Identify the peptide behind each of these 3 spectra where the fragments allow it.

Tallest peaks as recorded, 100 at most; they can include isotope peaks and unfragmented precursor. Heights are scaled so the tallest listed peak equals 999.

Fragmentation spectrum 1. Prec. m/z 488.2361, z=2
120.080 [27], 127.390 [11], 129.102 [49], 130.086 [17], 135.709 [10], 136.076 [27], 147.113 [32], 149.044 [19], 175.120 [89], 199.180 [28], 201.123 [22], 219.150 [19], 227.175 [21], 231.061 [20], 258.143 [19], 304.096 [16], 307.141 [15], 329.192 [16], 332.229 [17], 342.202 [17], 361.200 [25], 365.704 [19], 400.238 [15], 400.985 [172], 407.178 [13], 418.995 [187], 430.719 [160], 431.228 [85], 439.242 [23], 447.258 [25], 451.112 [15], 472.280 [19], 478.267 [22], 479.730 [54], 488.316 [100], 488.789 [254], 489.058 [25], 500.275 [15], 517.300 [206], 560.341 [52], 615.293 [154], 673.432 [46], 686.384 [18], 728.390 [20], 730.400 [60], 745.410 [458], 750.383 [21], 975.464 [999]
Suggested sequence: DDLDRWR 75%
Matched peaks: 175.120 is y1, 231.061 is b2, 361.200 is y2, 430.719 is y6²⁺, 479.730 is precursor-NH3²⁺, 500.275 is y3-NH3, 517.300 is y3, 615.293 is y4-NH3, 728.390 is y5-NH3, 745.410 is y5, 975.464 is precursor

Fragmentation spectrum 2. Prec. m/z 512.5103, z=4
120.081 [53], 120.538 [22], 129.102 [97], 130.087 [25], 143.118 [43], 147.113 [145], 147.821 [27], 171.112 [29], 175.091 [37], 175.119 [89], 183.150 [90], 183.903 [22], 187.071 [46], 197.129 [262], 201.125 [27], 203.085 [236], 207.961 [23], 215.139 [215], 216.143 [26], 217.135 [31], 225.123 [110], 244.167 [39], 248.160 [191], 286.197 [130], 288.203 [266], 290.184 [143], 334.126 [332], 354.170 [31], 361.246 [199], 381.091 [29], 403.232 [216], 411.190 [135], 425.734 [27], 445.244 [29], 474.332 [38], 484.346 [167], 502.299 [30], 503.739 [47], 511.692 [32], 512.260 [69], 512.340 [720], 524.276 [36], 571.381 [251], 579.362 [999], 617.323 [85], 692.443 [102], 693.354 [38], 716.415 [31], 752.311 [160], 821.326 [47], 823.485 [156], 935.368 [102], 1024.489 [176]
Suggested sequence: unidentified

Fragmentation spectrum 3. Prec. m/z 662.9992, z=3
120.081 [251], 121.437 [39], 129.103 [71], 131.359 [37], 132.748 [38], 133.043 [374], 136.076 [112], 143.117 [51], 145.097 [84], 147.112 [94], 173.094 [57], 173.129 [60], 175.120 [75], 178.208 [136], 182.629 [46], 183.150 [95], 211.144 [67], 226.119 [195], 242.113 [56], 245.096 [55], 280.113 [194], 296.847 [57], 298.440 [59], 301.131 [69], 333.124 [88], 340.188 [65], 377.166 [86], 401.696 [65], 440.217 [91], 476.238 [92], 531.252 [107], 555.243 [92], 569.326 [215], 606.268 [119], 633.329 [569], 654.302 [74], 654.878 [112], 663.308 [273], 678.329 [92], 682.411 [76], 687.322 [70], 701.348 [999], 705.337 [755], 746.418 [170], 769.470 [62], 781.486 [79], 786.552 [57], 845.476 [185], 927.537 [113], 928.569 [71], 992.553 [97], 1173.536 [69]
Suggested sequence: YHSFAVPIEEIPQVDDK 95%
Chemical formula: C91H135N21O29
Calculated mass: 1985.9735 Da
Explained intensity: 54%
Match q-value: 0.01
Protein match: Vacuolar protein sorting-associated protein 72 homolog (LOC113496967, A0A7E5VV77)
Protein positions: 222-238
Matched peaks: 120.081 is immonium F, 129.103 is y1-H2O, 136.076 is immonium Y, 147.112 is y1, 183.150 is PI-CO internal, 211.144 is PI internal, 226.119 is PQ internal, 301.131 is b2, 340.188 is PIE internal, 377.166 is y3, 401.696 is b7²⁺, 440.217 is PQVD internal, 476.238 is y4, 555.243 is PQVDD internal, 606.268 is b5, 633.329 is y11-NH3²⁺, 687.322 is b6-H2O, 701.348 is y6, 705.337 is b6

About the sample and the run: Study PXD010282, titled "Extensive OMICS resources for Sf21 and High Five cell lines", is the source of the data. Species in the dataset: Spodoptera frugiperda and Trichoplusia ni. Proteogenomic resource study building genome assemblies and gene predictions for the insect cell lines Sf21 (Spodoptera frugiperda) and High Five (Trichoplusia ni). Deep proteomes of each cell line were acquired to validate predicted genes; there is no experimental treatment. Digestion protease: trypsin. Fragment peaks have been charge-reduced to 1+ wherever their charge could be determined.